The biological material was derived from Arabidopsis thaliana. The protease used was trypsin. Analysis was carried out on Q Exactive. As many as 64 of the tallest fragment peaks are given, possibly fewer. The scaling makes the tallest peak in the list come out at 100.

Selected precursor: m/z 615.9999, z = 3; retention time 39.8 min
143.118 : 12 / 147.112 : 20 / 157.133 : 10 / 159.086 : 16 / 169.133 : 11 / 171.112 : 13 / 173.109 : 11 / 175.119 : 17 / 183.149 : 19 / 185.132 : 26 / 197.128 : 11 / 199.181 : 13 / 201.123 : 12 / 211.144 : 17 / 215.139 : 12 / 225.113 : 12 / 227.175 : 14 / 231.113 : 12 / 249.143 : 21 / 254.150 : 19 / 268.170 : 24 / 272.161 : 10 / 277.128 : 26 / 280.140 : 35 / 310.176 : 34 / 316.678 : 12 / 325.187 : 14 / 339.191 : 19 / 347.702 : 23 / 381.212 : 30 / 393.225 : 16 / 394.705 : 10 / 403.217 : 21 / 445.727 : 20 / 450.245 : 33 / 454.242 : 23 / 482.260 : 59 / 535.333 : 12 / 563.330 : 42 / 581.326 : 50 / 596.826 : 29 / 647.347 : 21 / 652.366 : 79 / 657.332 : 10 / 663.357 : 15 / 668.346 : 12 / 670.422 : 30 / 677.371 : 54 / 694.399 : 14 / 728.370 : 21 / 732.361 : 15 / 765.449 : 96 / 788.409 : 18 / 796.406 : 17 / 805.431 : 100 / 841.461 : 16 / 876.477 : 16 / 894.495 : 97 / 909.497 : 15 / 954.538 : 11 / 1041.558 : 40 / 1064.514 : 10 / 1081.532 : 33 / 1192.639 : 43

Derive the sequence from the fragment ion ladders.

Precursor m/z = 615.9999, charge = 3+, neutral mass = 1844.978 Da.

y series (read from the C-terminus; start 19.018, water plus a proton):
y1 147.112: +128.094 = K
y2 310.176: +163.064 = Y
y3 381.212: +71.036 = A
y4 482.260: +101.048 = T
y5 581.326: +99.066 = V
y6 652.366: +71.040 = A
y7 765.449: +113.083 = L/I
y8 894.495: +129.046 = E
y9 1041.558: +147.063 = F
Last y ion to whole peptide (MH+): 804.43 = an unresolved gap

b series, reading in from the N-terminus, initial value a proton (1.007):
b 280.140: +279.133 = an unresolved gap
b 393.225: +113.085 = L/I
b 450.245: +57.020 = G
b 563.330: +113.085 = L/I
b 677.371: +114.041 = N
b 805.431: +128.060 = Q
b 1081.532: +276.101 = perhaps E + F (order unknown)

That gives {279.133}LGLNQFELAVTAYK; these steps do not settle the rest. I and L are not distinguished.

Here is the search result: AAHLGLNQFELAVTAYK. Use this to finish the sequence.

The gap of 279.133 is AAH, calculated 279.133.
Whole peptide: calculated 1844.978 Da, measured 1844.978.

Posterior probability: 99%
Labelled peaks: 143.118 (internal LG-CO) | 147.112 (y1+) | 171.112 (internal LG) | 201.123 (internal VT) | 254.150 (internal AVT-H2O) | 272.161 (internal AVT) | 280.140 (b3+) | 310.176 (y2+) | 339.191 (b7++) | 381.212 (y3+) | 393.225 (b4+) | 394.705 (b8-NH3++) | 403.217 (b8++) | 450.245 (b5+) | 482.260 (y4+) | 535.333 (a6+) | 563.330 (b6+) | 581.326 (y5+) | 652.366 (y6+) | 677.371 (b7+) | 765.449 (y7+) | 788.409 (b8-NH3+) | 805.431 (b8+) | 876.477 (y8-H2O+) | 894.495 (y8+) | 1041.558 (y9+) | 1064.514 (b10-NH3+) | 1081.532 (b10+)